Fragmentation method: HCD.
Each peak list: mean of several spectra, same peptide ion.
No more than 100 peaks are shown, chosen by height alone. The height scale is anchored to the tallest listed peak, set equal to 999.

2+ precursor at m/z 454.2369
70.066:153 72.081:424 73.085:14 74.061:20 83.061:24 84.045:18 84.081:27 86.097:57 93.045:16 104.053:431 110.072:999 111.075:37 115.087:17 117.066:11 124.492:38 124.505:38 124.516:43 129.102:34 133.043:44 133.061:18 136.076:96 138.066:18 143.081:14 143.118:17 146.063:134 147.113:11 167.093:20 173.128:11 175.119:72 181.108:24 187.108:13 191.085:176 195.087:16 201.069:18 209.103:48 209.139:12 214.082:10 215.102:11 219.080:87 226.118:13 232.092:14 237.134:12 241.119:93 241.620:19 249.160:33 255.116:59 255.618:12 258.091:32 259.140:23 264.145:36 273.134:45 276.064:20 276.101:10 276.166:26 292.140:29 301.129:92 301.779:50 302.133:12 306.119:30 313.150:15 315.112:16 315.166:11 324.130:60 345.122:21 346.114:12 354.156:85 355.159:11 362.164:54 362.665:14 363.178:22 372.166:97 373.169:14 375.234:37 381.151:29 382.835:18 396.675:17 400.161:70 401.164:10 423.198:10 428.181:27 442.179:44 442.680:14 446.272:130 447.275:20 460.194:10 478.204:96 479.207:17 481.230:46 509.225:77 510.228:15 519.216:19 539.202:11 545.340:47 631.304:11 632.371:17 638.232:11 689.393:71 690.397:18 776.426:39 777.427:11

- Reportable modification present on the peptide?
  No.

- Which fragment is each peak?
  175.12 is y1+ +R, 276.17 is y2+ +T, 375.23 is y3+ +V, 446.27 is y4+ +A, 545.34 is y5+ +V, 632.37 is y6+ +S, 689.39 is y7+ +G, 776.43 is y8+ +S, 219.08 is b2+ +MS, 276.10 is b3+ +G, 259.14 is y2-NH3+, 201.07 is b2-H2O+, 258.09 is b3-H2O+, 345.12 is b4-H2O+, 191.09 is a2+, 214.08 is SGS-H2O internal, 232.09 is SGS internal, 315.17 is GSVA internal, 72.08 is immonium V, 74.06 is immonium T, 104.05 is immonium M, 73.09 is immonium V isotope, 447.28 is y4+ isotope, 690.40 is y7+ isotope, 777.43 is y8+ isotope

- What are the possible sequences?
  MSGSVAVTR
Match confidence: 99%
Other possibilities: none found

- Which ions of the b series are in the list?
  b2 and b3.

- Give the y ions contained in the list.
  y1, y2, y3, y4, y5, y6, y7 and y8.